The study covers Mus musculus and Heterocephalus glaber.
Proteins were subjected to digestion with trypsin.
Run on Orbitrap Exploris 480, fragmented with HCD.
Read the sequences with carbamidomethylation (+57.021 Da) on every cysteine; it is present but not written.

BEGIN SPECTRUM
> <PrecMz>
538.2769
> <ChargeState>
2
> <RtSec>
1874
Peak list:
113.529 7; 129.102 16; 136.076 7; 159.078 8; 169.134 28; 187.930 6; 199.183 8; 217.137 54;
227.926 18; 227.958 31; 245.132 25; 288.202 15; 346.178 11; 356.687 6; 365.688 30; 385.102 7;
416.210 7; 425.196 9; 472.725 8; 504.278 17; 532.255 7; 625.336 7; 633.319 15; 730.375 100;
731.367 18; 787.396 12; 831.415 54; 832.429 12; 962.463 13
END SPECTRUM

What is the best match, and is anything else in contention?
LMTPESEIR [0.99]

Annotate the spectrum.
288.202,y2
504.278,y4
633.319,y5
730.375,y6
365.688,y6++
831.415,y7
416.210,y7++
962.463,y8
245.132,b2
346.178,b3
356.687,y6-H2O++
472.725,y8-H2O++
217.137,a2

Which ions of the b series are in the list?
b2 and b3.